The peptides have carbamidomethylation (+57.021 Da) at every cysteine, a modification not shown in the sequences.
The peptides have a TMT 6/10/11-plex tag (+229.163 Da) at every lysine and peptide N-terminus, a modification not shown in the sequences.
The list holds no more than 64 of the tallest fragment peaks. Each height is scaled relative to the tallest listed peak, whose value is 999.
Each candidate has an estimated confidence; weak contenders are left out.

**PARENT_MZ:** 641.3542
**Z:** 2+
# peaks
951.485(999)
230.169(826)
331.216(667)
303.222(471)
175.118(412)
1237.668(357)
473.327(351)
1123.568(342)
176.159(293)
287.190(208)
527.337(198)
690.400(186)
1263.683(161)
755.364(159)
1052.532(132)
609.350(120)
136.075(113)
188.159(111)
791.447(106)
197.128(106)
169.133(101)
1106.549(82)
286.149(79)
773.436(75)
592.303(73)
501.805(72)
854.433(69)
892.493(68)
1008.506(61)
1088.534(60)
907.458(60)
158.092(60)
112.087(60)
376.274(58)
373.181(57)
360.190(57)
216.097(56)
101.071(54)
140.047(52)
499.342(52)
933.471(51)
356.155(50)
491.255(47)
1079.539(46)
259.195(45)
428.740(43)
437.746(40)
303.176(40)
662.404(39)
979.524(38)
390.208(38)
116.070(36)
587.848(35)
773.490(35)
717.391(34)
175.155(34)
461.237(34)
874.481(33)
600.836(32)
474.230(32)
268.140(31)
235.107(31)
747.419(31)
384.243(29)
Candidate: TPVYTTSQR, 0.99
Chemical formula: C53[13C]4H93N14[15N]O18
Calculated mass: 1280.6928 Da
Mass error: +0.9 ppm
Protein match: AAA+ ATPase domain-containing protein (NEMVEDRAFT_v1g245829, A7SK91)
Observed mass: 1280.694 Da
Order taken from the database: none
Identified fragments: Imm-Q at 101.071, Imm-R-NH3 at 112.087, Imm-Y at 136.075, y1-NH3 at 158.092, int. PV-CO at 169.133, y1 at 175.118, int. PV at 197.128, int. SQ at 216.097, tag ion at 230.169, y2-NH3 at 286.149, y2 at 303.176, a1 at 303.222, b1 at 331.216, int. PVY at 360.190, y3-NH3 at 373.181, y3 at 390.208, int. PVYT at 461.237, y4-NH3 at 474.230, y4 at 491.255, a3 at 499.342, b3 at 527.337, y5 at 592.303, a4 at 662.404, b4 at 690.400, y6 at 755.364, b5-H2O at 773.436, b5 at 791.447, y7 at 854.433, b6-H2O at 874.481, b6 at 892.493, y8-H2O at 933.471, y8 at 951.485, b7 at 979.524

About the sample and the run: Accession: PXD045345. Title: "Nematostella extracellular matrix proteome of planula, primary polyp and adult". Sample species: Nematostella vectensis. The sample: material: decellularized mesoglea (extracellular matrix). Proteolysis: trypsin. The instrument was Q Exactive.